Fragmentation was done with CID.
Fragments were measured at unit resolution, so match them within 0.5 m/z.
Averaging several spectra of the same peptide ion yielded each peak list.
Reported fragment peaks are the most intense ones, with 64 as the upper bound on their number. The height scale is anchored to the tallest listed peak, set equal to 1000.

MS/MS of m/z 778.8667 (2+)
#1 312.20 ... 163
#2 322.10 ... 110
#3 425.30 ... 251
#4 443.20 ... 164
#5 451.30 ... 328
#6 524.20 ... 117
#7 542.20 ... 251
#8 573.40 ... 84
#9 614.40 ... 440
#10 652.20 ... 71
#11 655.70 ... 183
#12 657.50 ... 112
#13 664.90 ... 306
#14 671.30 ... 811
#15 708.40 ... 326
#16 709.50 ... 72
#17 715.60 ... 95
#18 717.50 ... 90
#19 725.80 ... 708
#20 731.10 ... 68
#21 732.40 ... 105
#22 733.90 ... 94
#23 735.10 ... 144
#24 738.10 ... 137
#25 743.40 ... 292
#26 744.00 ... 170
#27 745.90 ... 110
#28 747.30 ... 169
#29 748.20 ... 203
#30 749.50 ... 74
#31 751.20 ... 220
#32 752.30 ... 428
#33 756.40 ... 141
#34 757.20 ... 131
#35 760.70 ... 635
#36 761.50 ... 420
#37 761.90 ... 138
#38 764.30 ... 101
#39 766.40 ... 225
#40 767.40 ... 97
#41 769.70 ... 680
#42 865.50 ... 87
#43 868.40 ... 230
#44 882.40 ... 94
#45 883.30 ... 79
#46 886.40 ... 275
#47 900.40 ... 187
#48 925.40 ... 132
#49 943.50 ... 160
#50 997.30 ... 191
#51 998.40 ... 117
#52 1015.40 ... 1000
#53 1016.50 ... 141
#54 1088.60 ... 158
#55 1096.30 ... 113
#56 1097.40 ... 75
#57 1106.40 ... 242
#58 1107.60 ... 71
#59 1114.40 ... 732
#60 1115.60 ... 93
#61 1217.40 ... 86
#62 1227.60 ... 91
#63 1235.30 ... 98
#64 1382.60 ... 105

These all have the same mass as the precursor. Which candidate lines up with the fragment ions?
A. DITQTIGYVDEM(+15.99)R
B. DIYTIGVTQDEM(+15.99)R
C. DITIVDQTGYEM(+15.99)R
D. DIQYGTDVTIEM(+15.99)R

DITIVDQTGYEM(+15.99)R, labeled C. For the b and y ions, the match counts are 10 for A, 6 for B, 17 for C and 7 for D.

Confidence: high
What each peak is: [(312.20, "b(3)-H2O"), (322.10, "y(2)"), (425.30, "b(4)-H2O"), (443.20, "b(4)"), (451.30, "y(3)"), (524.20, "b(5)-H2O"), (542.20, "b(5)"), (614.40, "y(4) or y(10)²⁺"), (657.50, "b(6)"), (664.90, "y(11)²⁺"), (671.30, "y(5)"), (769.70, "prec-H2O²⁺"), (868.40, "b(8)-H2O"), (882.40, "y(7)-H2O"), (886.40, "b(8)"), (900.40, "y(7)"), (925.40, "b(9)-H2O"), (943.50, "b(9)"), (997.30, "y(8)-H2O"), (998.40, "y(8)-H2O M+1"), (1015.40, "y(8)"), (1016.50, "y(8) M+1"), (1088.60, "b(10)-H2O"), (1106.40, "b(10)"), (1107.60, "b(10) M+1"), (1114.40, "y(9)"), (1115.60, "y(9) M+1"), (1227.60, "y(10)"), (1382.60, "b(12)")]